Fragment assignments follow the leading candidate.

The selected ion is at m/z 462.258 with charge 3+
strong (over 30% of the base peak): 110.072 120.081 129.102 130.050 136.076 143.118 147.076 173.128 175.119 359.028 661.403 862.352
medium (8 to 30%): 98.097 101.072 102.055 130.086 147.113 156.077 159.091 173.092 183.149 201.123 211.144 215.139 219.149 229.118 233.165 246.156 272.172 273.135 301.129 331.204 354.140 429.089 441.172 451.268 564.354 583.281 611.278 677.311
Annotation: y1 at 175.119 | y3 at 451.268 | y4 at 564.354 | y5 at 661.403 | y5++ at 331.204 | b2 at 201.123 | b5 at 611.278 | a2 at 173.128 | a5 at 583.281 | imm. H at 110.072 | imm. Y at 136.076
Possible peptides:
- LSTDH[Carbamidomethyl]IPILYR - 0.35
- LSTD[Carbamidomethyl]HIPILYR - 0.20
- [Carbamidomethyl]-LSTDHIPILYR - 0.15
Observed mass: 1383.752 Da

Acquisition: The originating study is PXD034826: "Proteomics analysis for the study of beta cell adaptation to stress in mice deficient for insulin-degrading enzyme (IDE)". Sample origin: Mus musculus. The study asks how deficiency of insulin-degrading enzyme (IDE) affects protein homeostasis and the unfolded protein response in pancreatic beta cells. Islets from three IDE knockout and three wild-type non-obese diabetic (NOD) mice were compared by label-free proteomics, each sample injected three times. The sample: strain: NOD; material: pancreatic islets. Digest: trypsin. Acquisition instrument: timsTOF. Fragment m/z values are singly charged equivalents where a charge could be assigned, and as recorded otherwise.